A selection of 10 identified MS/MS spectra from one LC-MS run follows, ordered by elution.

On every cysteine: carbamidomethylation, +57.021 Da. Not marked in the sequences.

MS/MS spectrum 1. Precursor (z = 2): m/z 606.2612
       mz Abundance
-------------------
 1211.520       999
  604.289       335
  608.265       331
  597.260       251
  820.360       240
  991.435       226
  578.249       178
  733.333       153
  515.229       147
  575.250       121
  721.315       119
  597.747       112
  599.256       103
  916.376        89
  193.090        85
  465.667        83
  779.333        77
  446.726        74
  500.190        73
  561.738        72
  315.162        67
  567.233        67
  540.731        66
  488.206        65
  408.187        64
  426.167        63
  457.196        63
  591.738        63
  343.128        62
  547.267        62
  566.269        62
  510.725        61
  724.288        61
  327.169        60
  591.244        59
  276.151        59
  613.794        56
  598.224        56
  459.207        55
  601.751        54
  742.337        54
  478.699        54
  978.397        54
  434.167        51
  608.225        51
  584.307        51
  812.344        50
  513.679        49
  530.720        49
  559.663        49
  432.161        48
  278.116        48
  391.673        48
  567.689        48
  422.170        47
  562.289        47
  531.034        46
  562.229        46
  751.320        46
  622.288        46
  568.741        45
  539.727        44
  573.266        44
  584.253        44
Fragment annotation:
  276.151 y2 +EK
  547.267 y5 +SPS
  604.289 y6 +G
  733.333 y7 +E
  820.360 y8 +S
  991.435 y10 +GN
  278.116 b3 +GYG
  608.225 b6 +NSE
  916.376 y9-H2O
  568.741 y11-H2O++
  597.260 prec-H2O++
  597.747 prec-NH3++
Candidate: GYGNSEGSPSEK, 99%
Modifications: none | Elemental formula: C49H74N14O22 | Error: -1.9 ppm | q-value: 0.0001 | From protein: Uncharacterized membrane protein YNL320W (YNL320W, P42840) | Organism: Saccharomyces cerevisiae

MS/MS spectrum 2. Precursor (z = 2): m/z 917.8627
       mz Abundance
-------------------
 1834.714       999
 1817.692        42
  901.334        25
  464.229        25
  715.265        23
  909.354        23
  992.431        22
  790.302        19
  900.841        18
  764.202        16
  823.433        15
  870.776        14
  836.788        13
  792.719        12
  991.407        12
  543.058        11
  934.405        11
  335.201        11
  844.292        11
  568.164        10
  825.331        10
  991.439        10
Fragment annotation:
  464.229 y4
  934.405 y8
  991.407 y9 +G
  825.331 y15++
  715.265 b7
  844.292 b8 +E
  901.334 b9 +G
  909.354 prec-NH3++
  1834.714 prec
Candidate: GQADDNNEGPDEEESTK, 90%
Modifications: none | Elemental formula: C70H107N21O37 | Error: -1.5 ppm | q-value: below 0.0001 | From protein: DASH complex subunit ASK1 (ASK1, P35734) | Organism: Saccharomyces cerevisiae

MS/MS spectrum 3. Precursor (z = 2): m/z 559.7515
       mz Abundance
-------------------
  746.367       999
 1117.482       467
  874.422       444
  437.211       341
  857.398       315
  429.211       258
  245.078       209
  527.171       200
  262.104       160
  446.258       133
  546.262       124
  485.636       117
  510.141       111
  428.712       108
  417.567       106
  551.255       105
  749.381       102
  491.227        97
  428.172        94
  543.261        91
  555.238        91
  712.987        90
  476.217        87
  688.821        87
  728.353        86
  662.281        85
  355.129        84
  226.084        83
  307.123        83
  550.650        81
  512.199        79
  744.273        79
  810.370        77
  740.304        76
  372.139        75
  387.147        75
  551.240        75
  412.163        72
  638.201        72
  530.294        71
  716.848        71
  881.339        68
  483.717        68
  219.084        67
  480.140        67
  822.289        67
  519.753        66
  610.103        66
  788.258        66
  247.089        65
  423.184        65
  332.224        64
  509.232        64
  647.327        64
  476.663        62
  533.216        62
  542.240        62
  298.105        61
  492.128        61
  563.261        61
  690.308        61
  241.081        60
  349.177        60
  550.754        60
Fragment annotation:
  446.258 y4
  746.367 y7 +GEN
  874.422 y8 +Q
  245.078 b2 +DE
  788.258 b7
  728.353 y7-H2O
  857.398 y8-NH3
  428.712 y8-H2O++
  429.211 y8-NH3++
  355.129 b3-H2O
  550.754 prec-H2O++
  551.240 prec-NH3++
Candidate: DEQGENDLAK, 90%
Modifications: none | Elemental formula: C44H71N13O21 | Error: -0.3 ppm | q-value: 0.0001 | From protein: DASH complex subunit DAM1 (DAM1, P53267) | Organism: Saccharomyces cerevisiae

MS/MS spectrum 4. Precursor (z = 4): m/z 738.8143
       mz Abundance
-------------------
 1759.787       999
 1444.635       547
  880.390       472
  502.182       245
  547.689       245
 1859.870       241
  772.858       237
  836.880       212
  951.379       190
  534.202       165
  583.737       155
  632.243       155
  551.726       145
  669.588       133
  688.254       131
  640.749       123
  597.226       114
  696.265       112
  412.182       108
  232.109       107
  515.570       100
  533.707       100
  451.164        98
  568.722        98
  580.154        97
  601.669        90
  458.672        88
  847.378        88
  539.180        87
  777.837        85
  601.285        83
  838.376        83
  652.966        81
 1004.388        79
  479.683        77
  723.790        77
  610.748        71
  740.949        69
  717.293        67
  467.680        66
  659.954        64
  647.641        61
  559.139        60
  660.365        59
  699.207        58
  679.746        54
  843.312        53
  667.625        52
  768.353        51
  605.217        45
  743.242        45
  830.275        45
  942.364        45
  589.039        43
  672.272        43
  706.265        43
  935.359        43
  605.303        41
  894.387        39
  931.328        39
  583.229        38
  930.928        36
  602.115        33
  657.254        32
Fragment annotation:
  601.285 y10++
  1444.635 y12 +DQ
  836.880 y14++ +EV
  1759.787 y15 +S
  880.390 y15++
  467.680 b8++
  547.689 b9++ +C
  597.226 b10++ +V
  640.749 b11++ +S
  458.672 b8-H2O++
  539.180 b9-NH3++
  632.243 b11-NH3++
  696.265 b12-H2O++
Candidate: YTSHSENDCVSEVDQQYDHSSSHLK, 90%
Modifications: only the fixed ones | Elemental formula: C121H178N36O49S | Error: +0.6 ppm | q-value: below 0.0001 | From protein: Nuclear envelope morphology protein 1 (NEM1, P38757) | Organism: Saccharomyces cerevisiae

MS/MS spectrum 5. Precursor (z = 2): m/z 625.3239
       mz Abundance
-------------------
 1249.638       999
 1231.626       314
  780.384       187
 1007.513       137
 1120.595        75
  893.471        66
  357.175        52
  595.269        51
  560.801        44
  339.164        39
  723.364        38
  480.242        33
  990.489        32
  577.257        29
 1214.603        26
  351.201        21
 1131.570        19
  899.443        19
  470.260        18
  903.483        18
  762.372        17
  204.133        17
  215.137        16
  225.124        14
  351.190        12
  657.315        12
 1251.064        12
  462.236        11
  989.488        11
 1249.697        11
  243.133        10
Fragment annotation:
  204.133 y2 +GK
  351.201 y3 +F
  480.242 y4 +E
  595.269 y5 +D
  723.364 y6 +K
  780.384 y7 +G
  893.471 y8 +L
  1007.513 y9 +N
  1120.595 y10 +L
  560.801 y10++
  243.133 b2 +EL
  357.175 b3 +N
  470.260 b4 +L
  899.443 b8
  462.236 y4-H2O
  577.257 y5-H2O
  762.372 y7-H2O
  990.489 y9-NH3
  225.124 b2-H2O
  339.164 b3-H2O
  215.137 a2
  1249.638 prec
Candidate: ELNLGKDEFGK, 99%
Modifications: none | Elemental formula: C55H88N14O19 | Error: -1.4 ppm | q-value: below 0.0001 | From protein: Dipeptidyl aminopeptidase B (DAP2, P18962) | Organism: Saccharomyces cerevisiae

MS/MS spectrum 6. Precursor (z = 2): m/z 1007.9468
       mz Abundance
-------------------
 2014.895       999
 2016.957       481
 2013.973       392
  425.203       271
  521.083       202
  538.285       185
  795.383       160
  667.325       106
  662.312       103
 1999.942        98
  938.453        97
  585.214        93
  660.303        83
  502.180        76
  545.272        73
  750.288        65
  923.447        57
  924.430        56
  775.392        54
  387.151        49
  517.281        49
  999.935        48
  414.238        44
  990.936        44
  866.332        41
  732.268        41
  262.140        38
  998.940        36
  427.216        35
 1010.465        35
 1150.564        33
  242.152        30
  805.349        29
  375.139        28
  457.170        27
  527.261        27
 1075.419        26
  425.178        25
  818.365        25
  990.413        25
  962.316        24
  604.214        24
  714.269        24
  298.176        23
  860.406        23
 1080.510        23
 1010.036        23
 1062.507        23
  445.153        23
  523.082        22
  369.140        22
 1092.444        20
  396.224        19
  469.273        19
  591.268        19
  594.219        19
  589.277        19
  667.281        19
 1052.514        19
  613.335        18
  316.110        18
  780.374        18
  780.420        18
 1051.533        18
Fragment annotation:
  262.140 y2 +DK
  425.203 y3 +Y
  538.285 y4 +I
  667.325 y5 +E
  795.383 y6 +Q
  923.447 y7 +Q
  1150.564 y9 +NL
  387.151 b3 +EQE
  502.180 b4 +D
  750.288 b6 +TF
  1092.444 b9 +DNL
  369.140 b3-H2O
  585.214 b5-H2O
  1075.419 b9-NH3
  998.940 prec-H2O++
Candidate: EQEDTFDNLQQEIYDK, 99%
Modifications: none | Elemental formula: C86H127N21O35 | Error: -0.6 ppm | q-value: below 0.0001 | From protein: Chromatin modification-related protein EAF6 (EAF6, P47128) | Organism: Saccharomyces cerevisiae

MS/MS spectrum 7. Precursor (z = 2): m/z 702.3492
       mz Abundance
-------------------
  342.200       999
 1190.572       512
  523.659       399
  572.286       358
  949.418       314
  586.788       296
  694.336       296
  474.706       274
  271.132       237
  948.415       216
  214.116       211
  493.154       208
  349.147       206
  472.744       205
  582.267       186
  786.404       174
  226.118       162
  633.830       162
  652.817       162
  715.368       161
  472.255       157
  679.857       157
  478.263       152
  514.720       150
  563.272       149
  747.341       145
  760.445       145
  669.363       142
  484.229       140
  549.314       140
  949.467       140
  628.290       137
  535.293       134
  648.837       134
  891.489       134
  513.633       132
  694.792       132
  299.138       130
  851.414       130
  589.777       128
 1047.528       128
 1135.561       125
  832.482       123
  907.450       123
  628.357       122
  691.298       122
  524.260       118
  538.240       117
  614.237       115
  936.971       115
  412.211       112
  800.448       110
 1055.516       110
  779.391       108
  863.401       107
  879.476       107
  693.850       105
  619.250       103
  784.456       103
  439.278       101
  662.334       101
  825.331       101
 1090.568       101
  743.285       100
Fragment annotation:
  786.404 y6
  949.467 y7 +Y
  1190.572 y10 +GSP
  214.116 b2 +NV
  586.788 y10-H2O++
Candidate: NVGSPYTIYFSR, 90%
Modifications: none | Elemental formula: C65H94N16O19 | Error: -3.0 ppm | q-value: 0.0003 | From protein: Protein PCF11 (PCF11, P39081) | Organism: Saccharomyces cerevisiae

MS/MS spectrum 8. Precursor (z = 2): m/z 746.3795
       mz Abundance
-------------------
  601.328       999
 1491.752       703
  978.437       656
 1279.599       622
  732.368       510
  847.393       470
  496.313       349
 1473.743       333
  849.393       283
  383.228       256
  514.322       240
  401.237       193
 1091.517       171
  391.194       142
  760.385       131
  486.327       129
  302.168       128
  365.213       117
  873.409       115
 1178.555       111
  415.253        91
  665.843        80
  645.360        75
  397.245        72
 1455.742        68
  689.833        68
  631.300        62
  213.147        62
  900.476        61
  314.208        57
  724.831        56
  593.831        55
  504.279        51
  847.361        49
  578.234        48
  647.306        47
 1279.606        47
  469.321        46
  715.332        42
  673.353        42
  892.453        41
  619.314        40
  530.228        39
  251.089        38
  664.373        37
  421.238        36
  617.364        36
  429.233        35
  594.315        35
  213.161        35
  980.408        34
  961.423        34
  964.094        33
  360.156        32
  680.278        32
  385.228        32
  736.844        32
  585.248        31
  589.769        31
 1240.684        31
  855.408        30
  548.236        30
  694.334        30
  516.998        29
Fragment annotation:
  391.194 y3 +SRE
  504.279 y4 +I
  601.328 y5 +P
  732.368 y6 +M
  847.393 y7 +D
  978.437 y8 +M
  1091.517 y9 +I
  1178.555 y10 +S
  1279.599 y11 +T
  689.833 y12++ +V
  213.161 b2 +LV
  314.208 b3 +T
  401.237 b4 +S
  514.322 b5 +I
  645.360 b6 +M
  760.385 b7 +D
  715.332 y6-NH3
  961.423 y8-NH3
  631.300 y11-H2O++
  383.228 b4-H2O
  496.313 b5-H2O
  873.409 b8-H2O
  486.327 a5
  617.364 a6
  1491.752 prec
  302.168 int. TSI
  360.156 int. IMD
Candidate: LVTSIMDMPISRE, 99%
Modifications: none | Elemental formula: C63H110N16O21S2 | Error: -1.9 ppm | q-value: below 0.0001 | From protein: Sorting nexin MVP1 (MVP1, P40959) | Organism: Saccharomyces cerevisiae

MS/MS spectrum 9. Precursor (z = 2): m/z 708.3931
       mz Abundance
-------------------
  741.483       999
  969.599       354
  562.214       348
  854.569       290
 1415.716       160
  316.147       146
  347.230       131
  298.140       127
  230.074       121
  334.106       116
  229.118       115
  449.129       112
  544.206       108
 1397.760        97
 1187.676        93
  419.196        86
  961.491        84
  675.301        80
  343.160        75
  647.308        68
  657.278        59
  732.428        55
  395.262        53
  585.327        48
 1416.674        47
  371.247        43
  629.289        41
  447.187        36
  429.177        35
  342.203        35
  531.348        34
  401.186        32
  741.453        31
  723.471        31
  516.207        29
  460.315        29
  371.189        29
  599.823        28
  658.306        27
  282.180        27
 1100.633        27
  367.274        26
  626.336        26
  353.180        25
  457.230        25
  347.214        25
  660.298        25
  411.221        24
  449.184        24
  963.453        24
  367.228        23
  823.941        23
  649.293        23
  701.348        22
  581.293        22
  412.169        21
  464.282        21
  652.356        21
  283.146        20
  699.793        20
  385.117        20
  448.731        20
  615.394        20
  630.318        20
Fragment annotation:
  347.230 y3 +SLK
  460.315 y4 +I
  531.348 y5 +A
  741.483 y7 +PL
  371.247 y7++
  854.569 y8 +I
  969.599 y9 +D
  1100.633 y10 +M
  1187.676 y11 +S
  229.118 b2 +LD
  316.147 b3 +S
  447.187 b4 +M
  562.214 b5 +D
  675.301 b6 +I
  723.471 y7-H2O
  585.327 y11-H2O++
  298.140 b3-H2O
  429.177 b4-H2O
  544.206 b5-H2O
  419.196 a4
  647.308 a6
  282.180 int. PLA
  334.106 int. DSM
  395.262 int. IPLA
  449.129 int. DSMD
Candidate: LDSMDIPLAISLK, 99%
Modifications: none | Elemental formula: C63H110N14O20S | Error: -1.8 ppm | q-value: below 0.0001 | From protein: Protein transport protein TIP20 (TIP20, P33891) | Organism: Saccharomyces cerevisiae

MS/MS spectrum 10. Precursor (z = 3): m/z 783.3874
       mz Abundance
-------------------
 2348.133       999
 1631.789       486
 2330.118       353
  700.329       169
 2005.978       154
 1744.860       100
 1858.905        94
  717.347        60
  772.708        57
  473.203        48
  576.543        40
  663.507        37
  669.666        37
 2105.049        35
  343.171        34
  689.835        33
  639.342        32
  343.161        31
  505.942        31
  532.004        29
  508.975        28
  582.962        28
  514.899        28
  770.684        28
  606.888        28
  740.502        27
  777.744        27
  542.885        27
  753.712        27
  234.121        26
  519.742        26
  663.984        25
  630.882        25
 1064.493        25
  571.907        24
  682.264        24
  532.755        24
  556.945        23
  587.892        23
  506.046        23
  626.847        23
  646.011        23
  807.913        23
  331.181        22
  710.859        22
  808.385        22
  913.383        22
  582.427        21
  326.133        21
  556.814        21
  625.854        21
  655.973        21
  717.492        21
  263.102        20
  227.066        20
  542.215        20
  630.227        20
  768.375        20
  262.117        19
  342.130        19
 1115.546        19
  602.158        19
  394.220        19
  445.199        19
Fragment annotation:
  1064.493 y9
  532.755 y9++
  1631.789 y14
  1744.860 y15 +I
  1858.905 y16 +N
  2005.978 y17 +F
  2105.049 y18 +V
  343.161 b3 +QDV
  717.347 b6 +FNI
  227.066 b2-NH3
  326.133 b3-NH3
  473.203 b4-NH3
  700.329 b6-NH3
  2348.133 prec
  342.130 int. PDE
Candidate: QDVFNIPDEILHEFSTSQTK, 90%
Modifications: none | Elemental formula: C104H158N26O36 | Error: +3.0 ppm | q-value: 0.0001 | From protein: Nucleoporin NUP170 (NUP170, P38181) | Organism: Saccharomyces cerevisiae

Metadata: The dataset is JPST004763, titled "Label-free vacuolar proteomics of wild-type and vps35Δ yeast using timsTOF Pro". The sample under study is from Saccharomyces cerevisiae. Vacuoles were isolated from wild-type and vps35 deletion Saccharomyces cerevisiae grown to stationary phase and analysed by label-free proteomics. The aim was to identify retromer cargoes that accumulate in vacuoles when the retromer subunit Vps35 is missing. The sample: strain: BY4741; material: isolated vacuoles; genotype: vps35 deletion; time: stationary phase. The protease used was trypsin. MS instrument: timsTOF Pro.